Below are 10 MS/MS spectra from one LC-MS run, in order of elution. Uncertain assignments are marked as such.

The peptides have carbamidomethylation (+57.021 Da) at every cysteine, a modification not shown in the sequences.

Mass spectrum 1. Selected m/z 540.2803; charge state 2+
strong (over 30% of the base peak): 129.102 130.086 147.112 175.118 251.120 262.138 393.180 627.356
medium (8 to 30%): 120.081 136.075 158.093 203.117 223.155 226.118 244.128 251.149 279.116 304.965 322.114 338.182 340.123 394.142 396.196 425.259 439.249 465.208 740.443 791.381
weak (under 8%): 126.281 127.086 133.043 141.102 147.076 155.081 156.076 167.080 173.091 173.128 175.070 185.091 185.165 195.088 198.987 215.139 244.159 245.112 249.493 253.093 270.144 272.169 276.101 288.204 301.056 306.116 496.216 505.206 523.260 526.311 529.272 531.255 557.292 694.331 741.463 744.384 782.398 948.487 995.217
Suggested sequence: SDHLTTHIR
Conf.: secure
Neutral mass: 1078.546 Da
Peak annotations: 175.118 = y1, 288.204 = y2, 425.259 = y3, 526.311 = y4, 627.356 = y5, 740.443 = y6, 439.249 = y7++, 340.123 = b3, 158.093 = y1-NH3, 322.114 = b3-H2O, 175.070 = a2

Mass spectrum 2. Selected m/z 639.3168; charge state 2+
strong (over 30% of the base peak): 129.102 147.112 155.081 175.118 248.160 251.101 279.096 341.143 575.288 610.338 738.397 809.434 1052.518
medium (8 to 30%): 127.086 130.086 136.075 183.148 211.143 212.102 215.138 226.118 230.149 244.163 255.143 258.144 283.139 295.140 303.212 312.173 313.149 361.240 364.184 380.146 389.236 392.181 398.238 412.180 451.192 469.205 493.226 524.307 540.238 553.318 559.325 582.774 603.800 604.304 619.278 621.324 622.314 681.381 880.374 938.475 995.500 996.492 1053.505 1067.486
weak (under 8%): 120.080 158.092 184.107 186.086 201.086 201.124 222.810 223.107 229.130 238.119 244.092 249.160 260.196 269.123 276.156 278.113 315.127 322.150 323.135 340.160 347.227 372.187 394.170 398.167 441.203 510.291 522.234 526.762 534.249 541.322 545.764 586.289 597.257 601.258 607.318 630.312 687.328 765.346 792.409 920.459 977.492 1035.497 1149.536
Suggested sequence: AGPGGEAGAGGALHR
Conf.: secure
Neutral mass: 1276.619 Da
Peak annotations: 175.118 = y1, 312.173 = y2, 553.318 = y5, 610.338 = y6, 681.381 = y7, 738.397 = y8, 809.434 = y9, 938.475 = y10, 995.500 = y11, 1052.518 = y12, 526.762 = y12++, 575.288 = y13++, 603.800 = y14++, 226.118 = b3, 283.139 = b4, 340.160 = b5, 469.205 = b6, 540.238 = b7, 597.257 = b8, 158.092 = y1-NH3, 792.409 = y9-NH3, 920.459 = y10-H2O, 977.492 = y11-H2O, 1035.497 = y12-NH3, 322.150 = b5-H2O, 451.192 = b6-H2O, 255.143 = a4, 630.312 = parent-H2O++, 186.086 = int. GAG, 212.102 = int. GPG, 244.092 = int. GGE, 269.123 = int. GPGG, 315.127 = int. GGEA, 341.143 = int. PGGE, 412.180 = int. PGGEA, 604.304 = y14++ isotope

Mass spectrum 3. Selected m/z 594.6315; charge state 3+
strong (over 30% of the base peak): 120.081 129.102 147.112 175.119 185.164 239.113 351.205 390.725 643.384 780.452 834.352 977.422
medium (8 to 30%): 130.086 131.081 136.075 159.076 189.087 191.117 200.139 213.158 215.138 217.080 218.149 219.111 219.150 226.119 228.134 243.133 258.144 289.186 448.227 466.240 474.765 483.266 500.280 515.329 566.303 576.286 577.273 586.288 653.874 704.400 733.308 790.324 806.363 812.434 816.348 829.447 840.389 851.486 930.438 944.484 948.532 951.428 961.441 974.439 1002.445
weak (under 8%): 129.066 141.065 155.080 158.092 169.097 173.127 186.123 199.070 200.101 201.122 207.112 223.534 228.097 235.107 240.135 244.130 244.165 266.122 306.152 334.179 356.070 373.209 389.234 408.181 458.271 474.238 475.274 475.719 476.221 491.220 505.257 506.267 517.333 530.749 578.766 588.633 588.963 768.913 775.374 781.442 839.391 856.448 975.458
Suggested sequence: SREESSGTPAHQLNLR
Conf.: probable
Neutral mass: 1780.873 Da
Peak annotations: 175.119 = y1, 515.329 = y4, 643.384 = y5, 780.452 = y6, 390.725 = y6++, 851.486 = y7, 948.532 = y8, 474.765 = y8++, 733.308 = b7, 834.352 = b8, 1002.445 = b10, 158.092 = y1-NH3, 816.348 = b8-H2O, 806.363 = a8, 588.633 = parent-H2O+++, 588.963 = parent-NH3+++

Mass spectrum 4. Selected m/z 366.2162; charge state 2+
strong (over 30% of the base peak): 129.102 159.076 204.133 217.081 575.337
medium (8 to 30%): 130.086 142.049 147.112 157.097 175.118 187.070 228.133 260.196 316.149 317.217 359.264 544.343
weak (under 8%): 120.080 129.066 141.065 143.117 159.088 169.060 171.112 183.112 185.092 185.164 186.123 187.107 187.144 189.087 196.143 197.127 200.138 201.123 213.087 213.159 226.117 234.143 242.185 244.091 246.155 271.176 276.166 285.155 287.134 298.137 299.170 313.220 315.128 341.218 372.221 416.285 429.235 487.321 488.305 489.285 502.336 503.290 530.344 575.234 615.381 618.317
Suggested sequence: GVSEVLK
Conf.: favoured
Next best: GVSEVIK (outside chance)
These differ only by I and L, which have the same mass.
Neutral mass: 730.418 Da
Peak annotations (best match): 147.112 = y1, 260.196 = y2, 359.264 = y3, 488.305 = y4, 575.337 = y5, 157.097 = b2, 130.086 = y1-NH3, 242.185 = y2-H2O, 226.117 = b3-H2O, 129.102 = a2, 298.137 = int. VSE-H2O, 316.149 = int. VSE, 429.235 = int. SEVL

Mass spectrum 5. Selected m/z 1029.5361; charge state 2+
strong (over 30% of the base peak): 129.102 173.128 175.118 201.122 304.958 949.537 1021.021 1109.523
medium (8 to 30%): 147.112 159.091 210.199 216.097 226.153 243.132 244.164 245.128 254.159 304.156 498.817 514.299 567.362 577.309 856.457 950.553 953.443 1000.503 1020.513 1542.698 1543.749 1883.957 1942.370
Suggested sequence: RPPPEQQFEPPLQPLER
Conf.: probable
Neutral mass: 2057.058 Da
Peak annotations: 175.118 = y1, 304.156 = y2, 514.299 = y4, 949.537 = y8, 254.159 = b2, 577.309 = b5, 1109.523 = b9, 1883.957 = b16, 1020.513 = parent-H2O++, 1021.021 = parent-NH3++, 243.132 = int. LE

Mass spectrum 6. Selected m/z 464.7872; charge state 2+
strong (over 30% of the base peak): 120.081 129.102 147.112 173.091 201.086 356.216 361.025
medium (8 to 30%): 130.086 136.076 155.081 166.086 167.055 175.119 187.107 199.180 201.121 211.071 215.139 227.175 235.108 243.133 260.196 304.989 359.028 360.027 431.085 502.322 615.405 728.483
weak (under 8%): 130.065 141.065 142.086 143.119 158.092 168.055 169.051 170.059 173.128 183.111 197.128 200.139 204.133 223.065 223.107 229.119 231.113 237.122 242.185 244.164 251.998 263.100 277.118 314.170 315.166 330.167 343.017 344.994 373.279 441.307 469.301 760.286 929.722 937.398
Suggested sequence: AELLEIIK
Conf.: secure
Neutral mass: 927.560 Da
Peak annotations: 147.112 = y1, 260.196 = y2, 373.279 = y3, 502.322 = y4, 615.405 = y5, 728.483 = y6, 201.086 = b2, 314.170 = b3, 129.102 = y1-H2O, 130.086 = y1-NH3, 242.185 = y2-H2O, 173.091 = a2, 356.216 = int. ELL, 469.301 = int. LLEI

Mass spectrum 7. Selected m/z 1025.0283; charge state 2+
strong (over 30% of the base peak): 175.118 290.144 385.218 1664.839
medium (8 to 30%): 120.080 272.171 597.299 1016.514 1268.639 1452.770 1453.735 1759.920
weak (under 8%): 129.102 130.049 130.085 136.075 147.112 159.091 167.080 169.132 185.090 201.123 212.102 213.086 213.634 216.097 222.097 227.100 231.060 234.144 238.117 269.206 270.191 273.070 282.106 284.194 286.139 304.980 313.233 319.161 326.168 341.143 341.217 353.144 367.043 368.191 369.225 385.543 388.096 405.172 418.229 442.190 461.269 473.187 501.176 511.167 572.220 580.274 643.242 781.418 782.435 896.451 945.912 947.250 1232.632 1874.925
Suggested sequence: RLDPDAIPSPIQVIEDDR
Conf.: uncertain
Next best: RIDPDAIPSPIQVIEDDR (uncertain)
These differ only by I and L, which have the same mass.
Neutral mass: 2048.042 Da
Peak annotations (best match): 175.118 = y1, 290.144 = y2, 405.172 = y3, 1268.639 = y11, 1452.770 = y13, 1664.839 = y15, 270.191 = b2, 385.218 = b3, 597.299 = b5, 781.418 = b7, 1759.920 = b16, 1874.925 = b17, 368.191 = b3-NH3, 580.274 = b5-NH3, 1016.514 = parent-NH3++, 167.080 = int. PS-H2O, 185.090 = int. PS, 213.086 = int. DP, 231.060 = int. DD, 326.168 = int. LDP, 341.217 = int. IQV, 473.187 = int. IEDD

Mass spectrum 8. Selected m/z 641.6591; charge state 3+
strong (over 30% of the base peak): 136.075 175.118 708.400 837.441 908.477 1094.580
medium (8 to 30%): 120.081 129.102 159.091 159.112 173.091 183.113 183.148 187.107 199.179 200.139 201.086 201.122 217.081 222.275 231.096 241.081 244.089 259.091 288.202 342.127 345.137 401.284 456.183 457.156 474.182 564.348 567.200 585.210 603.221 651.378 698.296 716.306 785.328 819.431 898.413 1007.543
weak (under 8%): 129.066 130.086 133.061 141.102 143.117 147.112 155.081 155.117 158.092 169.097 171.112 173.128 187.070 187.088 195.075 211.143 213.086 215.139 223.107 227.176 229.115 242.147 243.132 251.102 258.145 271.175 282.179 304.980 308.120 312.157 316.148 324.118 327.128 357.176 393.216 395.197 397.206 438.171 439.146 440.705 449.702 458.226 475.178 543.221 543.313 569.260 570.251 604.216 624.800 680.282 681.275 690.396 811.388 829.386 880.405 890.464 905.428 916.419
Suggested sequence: EETDQLLSVAEGSYLIR
Conf.: secure
Neutral mass: 1921.955 Da
Peak annotations: 175.118 = y1, 288.202 = y2, 401.284 = y3, 564.348 = y4, 651.378 = y5, 708.400 = y6, 837.441 = y7, 908.477 = y8, 1007.543 = y9, 1094.580 = y10, 259.091 = b2, 603.221 = b5, 716.306 = b6, 829.386 = b7, 916.419 = b8, 158.092 = y1-NH3, 271.175 = y2-NH3, 690.396 = y6-H2O, 819.431 = y7-H2O, 890.464 = y8-H2O, 241.081 = b2-H2O, 342.127 = b3-H2O, 457.156 = b4-H2O, 585.210 = b5-H2O, 698.296 = b6-H2O, 811.388 = b7-H2O, 898.413 = b8-H2O, 231.096 = a2, 143.117 = int. VA-CO, 159.112 = int. SV-CO, 169.097 = int. SV-H2O, 171.112 = int. VA, 173.091 = int. AE-CO, 173.128 = int. LS-CO, 183.113 = int. LS-H2O, 187.070 = int. EG, 187.107 = int. SV, 199.179 = int. LL-CO, 201.086 = int. AE, 201.122 = int. LS, 217.081 = int. TD, 223.107 = int. SY-CO, 227.176 = int. LL, 242.147 = int. QL, 244.089 = int. DQ, 251.102 = int. SY, 258.145 = int. SVA, 308.120 = int. GSY, 327.128 = int. TDQ-H2O, 345.137 = int. TDQ, 357.176 = int. DQL, 474.182 = int. ETDQ, 136.075 = imm Y

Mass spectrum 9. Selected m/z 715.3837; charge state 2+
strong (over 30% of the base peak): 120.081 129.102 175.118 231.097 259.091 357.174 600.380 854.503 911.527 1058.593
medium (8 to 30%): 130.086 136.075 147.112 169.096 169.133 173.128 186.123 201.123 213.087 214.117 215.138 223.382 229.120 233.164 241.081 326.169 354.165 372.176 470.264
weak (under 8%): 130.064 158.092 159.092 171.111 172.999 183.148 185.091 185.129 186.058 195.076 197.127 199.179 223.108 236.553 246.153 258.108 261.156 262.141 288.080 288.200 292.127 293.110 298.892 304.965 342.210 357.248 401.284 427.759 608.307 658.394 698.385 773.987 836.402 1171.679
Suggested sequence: EEIFGPVQEILR
Conf.: secure
Neutral mass: 1428.753 Da
Peak annotations: 175.118 = y1, 288.200 = y2, 401.284 = y3, 658.394 = y5, 854.503 = y7, 427.759 = y7++, 911.527 = y8, 1058.593 = y9, 1171.679 = y10, 259.091 = b2, 372.176 = b3, 158.092 = y1-NH3, 241.081 = b2-H2O, 354.165 = b3-H2O, 231.097 = a2, 169.133 = int. PV-CO, 197.127 = int. PV, 233.164 = int. IF-CO, 258.108 = int. QE, 261.156 = int. IF, 357.174 = int. VQE, 120.081 = imm F

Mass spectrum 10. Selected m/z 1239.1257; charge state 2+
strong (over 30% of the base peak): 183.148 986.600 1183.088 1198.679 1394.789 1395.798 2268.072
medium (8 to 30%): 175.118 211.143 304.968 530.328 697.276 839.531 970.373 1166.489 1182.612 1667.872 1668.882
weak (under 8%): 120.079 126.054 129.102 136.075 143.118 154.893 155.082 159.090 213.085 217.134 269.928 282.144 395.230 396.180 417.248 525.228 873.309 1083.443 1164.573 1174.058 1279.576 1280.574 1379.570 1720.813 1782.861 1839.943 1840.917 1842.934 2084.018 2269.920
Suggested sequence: IPPSGGEGDGSEPVPDFPVLLLER
Conf.: secure
Neutral mass: 2476.237 Da
Peak annotations: 175.118 = y1, 417.248 = y3, 530.328 = y4, 839.531 = y7, 986.600 = y8, 1198.679 = y10, 1394.789 = y12, 1839.943 = y17, 211.143 = b2, 395.230 = b4, 1279.576 = b14, 183.148 = a2, 213.085 = int. PD, 282.144 = int. PPS, 525.228 = int. PPSGGE, 120.079 = imm F, 1280.574 = b14 isotope, 1395.798 = y12 isotope

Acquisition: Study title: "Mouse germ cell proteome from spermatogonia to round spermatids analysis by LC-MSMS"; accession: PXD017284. The sample originates from Mus musculus. Experimental condition: material: male germ cells; fraction: fraction 1. Enzyme used for proteolysis: trypsin. MS instrument: Q Exactive HF | fragmentation: HCD.